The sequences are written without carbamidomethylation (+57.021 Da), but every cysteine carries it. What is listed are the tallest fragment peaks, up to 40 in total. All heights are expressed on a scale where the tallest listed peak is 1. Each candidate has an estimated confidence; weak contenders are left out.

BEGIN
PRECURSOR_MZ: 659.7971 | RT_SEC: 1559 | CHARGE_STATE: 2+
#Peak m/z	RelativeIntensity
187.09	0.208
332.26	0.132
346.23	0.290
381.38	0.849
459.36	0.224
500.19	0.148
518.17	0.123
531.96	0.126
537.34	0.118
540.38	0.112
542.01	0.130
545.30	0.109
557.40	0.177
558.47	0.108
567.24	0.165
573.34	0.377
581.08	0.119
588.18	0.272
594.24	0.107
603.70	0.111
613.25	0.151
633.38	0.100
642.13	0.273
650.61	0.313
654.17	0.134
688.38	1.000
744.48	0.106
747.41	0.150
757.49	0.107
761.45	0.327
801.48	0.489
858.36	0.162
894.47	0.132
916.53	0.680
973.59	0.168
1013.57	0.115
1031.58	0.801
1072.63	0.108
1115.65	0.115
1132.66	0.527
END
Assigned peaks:
y3: 346.23
y4: 459.36
y5: 573.34
y6: 688.38
y7: 801.48
y8: 916.53
y9: 1031.58
y10: 1132.66
b2: 187.09
b5: 518.17
b9: 973.59
y9-H2O: 1013.57
y10-NH3: 1115.65
b5-H2O: 500.19
b6-H2O: 613.25
parent-H2O^2: 650.61
Proposed sequence: GETDDIDNLGNR (confident)
Modifications: none
Formula: C51H83N17O24
Monoisotopic mass: 1317.5797 Da
Error: -0.0 ppm
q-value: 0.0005
Observed mass: 1317.580 Da
Residues the ladder does not order: G1-E2, G10-R12

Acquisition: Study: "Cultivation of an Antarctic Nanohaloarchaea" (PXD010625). Sample details: run type: fraction series; organism: Candidatus Nanohaloarchaeum antarcticus with Halorubrum lacusprofundi (enrichment co-culture); material: cells (whole cell protein extract); extract: SDS-PAGE gel slice, in-gel trypsin digest; fraction: gel slice 175-315 kDa. Protease: trypsin. Acquisition instrument: Orbitrap Fusion Lumos. The fragment scans are low resolution (about ±0.5 m/z).